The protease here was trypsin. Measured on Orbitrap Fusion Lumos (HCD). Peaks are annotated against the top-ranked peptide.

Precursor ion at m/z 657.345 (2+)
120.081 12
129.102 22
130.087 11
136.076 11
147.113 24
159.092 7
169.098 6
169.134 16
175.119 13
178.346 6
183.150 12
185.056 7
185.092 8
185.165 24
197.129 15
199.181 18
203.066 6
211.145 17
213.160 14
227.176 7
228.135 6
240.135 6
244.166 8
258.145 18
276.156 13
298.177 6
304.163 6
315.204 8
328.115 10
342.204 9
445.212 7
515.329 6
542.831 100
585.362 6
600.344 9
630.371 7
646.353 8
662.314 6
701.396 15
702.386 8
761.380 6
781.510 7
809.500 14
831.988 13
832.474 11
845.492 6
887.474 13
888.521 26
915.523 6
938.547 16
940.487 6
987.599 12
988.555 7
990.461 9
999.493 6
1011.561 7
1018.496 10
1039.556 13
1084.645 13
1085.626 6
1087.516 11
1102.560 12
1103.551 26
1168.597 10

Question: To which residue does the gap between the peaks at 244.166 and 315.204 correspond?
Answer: gap=71.038; residue=alanine (A); residue mass=71.037

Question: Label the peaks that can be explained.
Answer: 129.10 -> y1-18, 130.09 -> y1-17, 136.08 -> imm(Y), 147.11 -> y1, 199.18 -> a2, 227.18 -> b2, 244.17 -> y2, 298.18 -> y3-17, 315.20 -> y3, 342.20 -> b3, 999.49 -> b8, 1087.52 -> y9

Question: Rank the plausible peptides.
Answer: ILDMYSLYAPK (almost certain)